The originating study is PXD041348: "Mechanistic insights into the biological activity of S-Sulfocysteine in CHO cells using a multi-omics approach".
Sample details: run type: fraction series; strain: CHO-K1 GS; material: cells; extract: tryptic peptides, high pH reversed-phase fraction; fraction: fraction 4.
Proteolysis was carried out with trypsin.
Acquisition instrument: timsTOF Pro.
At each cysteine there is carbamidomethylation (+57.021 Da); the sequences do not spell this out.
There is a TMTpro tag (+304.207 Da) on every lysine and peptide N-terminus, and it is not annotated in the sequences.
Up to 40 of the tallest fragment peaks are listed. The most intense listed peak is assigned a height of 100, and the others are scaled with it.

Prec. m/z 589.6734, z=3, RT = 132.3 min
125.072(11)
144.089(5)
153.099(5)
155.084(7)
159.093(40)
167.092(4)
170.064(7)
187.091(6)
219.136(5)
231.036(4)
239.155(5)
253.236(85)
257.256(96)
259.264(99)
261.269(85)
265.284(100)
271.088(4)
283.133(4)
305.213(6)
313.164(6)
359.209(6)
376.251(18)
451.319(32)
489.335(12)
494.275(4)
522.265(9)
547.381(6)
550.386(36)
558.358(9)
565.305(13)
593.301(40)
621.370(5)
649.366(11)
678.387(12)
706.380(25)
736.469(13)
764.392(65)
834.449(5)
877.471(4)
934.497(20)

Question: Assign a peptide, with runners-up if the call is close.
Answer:
1. ALCDLGPWVK (99%)

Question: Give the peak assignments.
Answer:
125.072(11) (unassigned)
144.089(5) (unassigned)
153.099(5) (unassigned)
155.084(7) (unassigned)
159.093(40) (immonium W)
167.092(4) (unassigned)
170.064(7) (unassigned)
187.091(6) (unassigned)
219.136(5) (unassigned)
231.036(4) (unassigned)
239.155(5) (unassigned)
253.236(85) (unassigned)
257.256(96) (unassigned)
259.264(99) (unassigned)
261.269(85) (unassigned)
265.284(100) (unassigned)
271.088(4) (unassigned)
283.133(4) (unassigned)
305.213(6) (intact tag)
313.164(6) (unassigned)
359.209(6) (unassigned)
376.251(18) (b1)
451.319(32) (y1)
489.335(12) (b2)
494.275(4) (unassigned)
522.265(9) (unassigned)
547.381(6) (unassigned)
550.386(36) (y2)
558.358(9) (unassigned)
565.305(13) (unassigned)
593.301(40) (unassigned)
621.370(5) (a3)
649.366(11) (b3)
678.387(12) (unassigned)
706.380(25) (unassigned)
736.469(13) (y3)
764.392(65) (b4)
834.449(5) (unassigned)
877.471(4) (b5)
934.497(20) (b6)

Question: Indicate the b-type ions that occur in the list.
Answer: b1, b2, b3, b4, b5 and b6.

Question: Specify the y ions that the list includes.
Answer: y1, y2 and y3.

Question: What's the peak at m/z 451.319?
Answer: The peak at m/z 451.319 comes from y1, that is, the last residue (K), charge 1+.